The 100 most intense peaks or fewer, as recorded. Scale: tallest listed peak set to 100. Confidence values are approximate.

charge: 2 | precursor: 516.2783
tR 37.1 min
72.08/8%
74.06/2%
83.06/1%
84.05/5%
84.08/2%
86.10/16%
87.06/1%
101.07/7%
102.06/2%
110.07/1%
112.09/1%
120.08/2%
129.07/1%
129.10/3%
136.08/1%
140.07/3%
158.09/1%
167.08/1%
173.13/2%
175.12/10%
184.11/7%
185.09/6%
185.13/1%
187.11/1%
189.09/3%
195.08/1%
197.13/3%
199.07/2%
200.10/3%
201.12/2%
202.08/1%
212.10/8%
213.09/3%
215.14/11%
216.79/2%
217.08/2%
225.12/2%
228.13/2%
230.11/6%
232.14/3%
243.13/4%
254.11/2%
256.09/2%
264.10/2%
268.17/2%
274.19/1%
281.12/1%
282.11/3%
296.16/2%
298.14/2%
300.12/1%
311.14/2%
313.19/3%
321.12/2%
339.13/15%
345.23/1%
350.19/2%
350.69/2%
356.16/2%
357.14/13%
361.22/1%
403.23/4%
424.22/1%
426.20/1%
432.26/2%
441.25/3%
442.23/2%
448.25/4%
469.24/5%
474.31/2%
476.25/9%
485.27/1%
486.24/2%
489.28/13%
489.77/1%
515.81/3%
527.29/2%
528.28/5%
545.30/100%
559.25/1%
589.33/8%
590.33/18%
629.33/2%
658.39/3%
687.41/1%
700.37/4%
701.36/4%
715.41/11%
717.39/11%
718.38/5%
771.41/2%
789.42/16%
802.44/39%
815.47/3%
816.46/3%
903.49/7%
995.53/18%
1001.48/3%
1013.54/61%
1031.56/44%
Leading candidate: QTSGLPSSVR
Assignment confidence: 0.99
Precursor error: +1.3 ppm; Intensity explained: 44%; Cleavages seen: 9 of 9; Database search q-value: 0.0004
Explained peaks: 175.12 = y1, 274.19 = y2, 361.22 = y3, 448.25 = y4, 545.30 = y5, 658.39 = y6, 715.41 = y7, 802.44 = y8, 903.49 = y9, 230.11 = b2, 158.09 = y1-17, 527.29 = y5-18, 528.28 = y5-17, 212.10 = b2-18, 213.09 = b2-17, 300.12 = b3-17, 356.16 = b4-18, 357.14 = b4-17, 469.24 = b5-18, 101.07 = a1, 167.08 = internal PS-18, 185.09 = internal PS, 187.11 = internal SV, 189.09 = internal TS, 268.17 = internal GLP, 72.08 = immonium V, 74.06 = immonium T, 84.05 = immonium Q-17, 86.10 = immonium L/I, 112.09 = immonium R-17

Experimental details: Derived from Homo sapiens. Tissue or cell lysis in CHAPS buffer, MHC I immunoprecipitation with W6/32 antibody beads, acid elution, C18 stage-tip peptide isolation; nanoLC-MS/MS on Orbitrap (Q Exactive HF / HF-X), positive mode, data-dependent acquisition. Sample details: extract: MHC class I immunoprecipitated peptides. The peptides were measured without protease digestion.